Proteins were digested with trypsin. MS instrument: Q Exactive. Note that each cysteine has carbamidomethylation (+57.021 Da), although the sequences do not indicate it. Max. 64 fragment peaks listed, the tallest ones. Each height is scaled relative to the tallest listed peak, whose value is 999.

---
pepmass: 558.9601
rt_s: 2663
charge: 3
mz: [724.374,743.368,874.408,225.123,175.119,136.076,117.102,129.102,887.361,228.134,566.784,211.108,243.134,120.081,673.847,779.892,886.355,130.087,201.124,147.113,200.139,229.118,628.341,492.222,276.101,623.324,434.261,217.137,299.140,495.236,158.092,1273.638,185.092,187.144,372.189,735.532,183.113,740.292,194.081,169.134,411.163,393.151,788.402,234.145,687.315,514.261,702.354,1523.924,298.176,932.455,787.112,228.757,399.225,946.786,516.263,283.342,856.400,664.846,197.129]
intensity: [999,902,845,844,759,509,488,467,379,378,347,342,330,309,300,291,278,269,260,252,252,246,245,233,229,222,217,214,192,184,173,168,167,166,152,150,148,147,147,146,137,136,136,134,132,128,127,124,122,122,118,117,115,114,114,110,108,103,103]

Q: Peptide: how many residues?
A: It has 14 residues.

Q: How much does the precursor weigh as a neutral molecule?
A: Multiplying (m/z − 1.00728) by 3 gives a neutral mass of 1673.858 Da.

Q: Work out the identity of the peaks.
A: y12(2+) at 724.374 | y1 at 175.119 | b2 at 228.134 | y9(2+) at 566.784 | b2-17 at 211.108 | y11(2+) at 673.847 | y13-17(2+) at 779.892 | a2 at 200.139 | y10(2+) at 623.324 | y1-17 at 158.092 | y13(2+) at 788.402 | y8(2+) at 516.263 | y11-18(2+) at 664.846

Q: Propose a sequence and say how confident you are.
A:
- VQTTLTVVEEERDR (99%)